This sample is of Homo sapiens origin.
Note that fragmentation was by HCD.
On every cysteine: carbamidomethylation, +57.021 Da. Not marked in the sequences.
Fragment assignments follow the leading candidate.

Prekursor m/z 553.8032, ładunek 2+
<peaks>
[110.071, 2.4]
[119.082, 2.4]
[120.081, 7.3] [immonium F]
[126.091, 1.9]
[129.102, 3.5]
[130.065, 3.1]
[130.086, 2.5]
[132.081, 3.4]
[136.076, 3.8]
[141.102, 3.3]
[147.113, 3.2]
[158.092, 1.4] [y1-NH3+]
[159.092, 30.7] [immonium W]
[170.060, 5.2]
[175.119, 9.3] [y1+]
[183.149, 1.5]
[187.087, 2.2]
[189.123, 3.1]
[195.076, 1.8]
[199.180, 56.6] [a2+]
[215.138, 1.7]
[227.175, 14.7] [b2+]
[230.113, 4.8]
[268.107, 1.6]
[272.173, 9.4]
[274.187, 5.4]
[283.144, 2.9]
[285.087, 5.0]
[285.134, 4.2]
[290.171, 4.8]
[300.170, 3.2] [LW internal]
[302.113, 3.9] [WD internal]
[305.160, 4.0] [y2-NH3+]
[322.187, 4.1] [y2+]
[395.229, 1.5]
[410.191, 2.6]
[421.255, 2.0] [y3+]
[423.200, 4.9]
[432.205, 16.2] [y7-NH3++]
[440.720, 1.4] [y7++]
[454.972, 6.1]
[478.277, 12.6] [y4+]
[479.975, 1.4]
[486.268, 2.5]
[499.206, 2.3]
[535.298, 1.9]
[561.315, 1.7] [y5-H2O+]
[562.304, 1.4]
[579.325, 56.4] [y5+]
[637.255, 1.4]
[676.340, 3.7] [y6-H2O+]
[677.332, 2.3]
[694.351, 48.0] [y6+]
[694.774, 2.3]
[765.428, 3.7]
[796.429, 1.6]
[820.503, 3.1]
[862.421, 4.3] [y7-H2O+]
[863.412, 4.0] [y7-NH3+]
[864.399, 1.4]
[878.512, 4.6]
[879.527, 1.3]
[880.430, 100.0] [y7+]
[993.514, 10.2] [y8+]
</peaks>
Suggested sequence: LLWDTGVFR
ID confidence: 99%
Mods: none | Chemical formula: C53H79N13O13 | Precursor mass error: -0.2 ppm | Cleavages seen: 8 of 8 | Precursor neutral mass: 1105.592 Da | Order taken from the database: none